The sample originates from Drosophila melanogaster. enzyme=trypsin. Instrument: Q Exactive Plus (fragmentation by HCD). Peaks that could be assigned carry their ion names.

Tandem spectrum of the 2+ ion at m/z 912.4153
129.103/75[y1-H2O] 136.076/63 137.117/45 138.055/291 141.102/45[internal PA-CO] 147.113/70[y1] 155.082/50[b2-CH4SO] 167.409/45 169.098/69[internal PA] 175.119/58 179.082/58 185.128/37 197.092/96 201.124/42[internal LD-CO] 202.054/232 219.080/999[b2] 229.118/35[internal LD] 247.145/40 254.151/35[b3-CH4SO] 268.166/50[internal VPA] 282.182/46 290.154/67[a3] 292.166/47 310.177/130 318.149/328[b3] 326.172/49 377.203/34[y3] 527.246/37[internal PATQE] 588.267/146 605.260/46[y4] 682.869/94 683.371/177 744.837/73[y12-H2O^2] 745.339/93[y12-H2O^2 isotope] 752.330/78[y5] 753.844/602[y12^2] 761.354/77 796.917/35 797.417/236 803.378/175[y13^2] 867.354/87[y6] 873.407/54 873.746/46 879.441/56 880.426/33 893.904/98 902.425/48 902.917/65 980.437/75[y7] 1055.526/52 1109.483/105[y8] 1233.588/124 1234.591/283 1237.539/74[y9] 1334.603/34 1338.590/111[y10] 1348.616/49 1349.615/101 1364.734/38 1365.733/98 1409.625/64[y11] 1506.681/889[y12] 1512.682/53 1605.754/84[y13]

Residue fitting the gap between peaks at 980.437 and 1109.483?
The two peaks differ by 129.046; this matches glutamate (E), residue mass 129.043.

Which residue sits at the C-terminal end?
It is lysine (K).

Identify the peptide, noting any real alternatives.
1. AM(+15.99)VPATQELDFC(+125.05)TEK, probability 99%

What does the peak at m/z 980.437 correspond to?
Ion: y7. m/z: 980.437. Corresponds to the last 7 residues (LDFCTEK), charge 1+.

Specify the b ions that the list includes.
b2 and b3.

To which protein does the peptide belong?
Geranylgeranyl transferase type-2 subunit alpha (RabGGTa, Q9VN77), residues 188 to 202.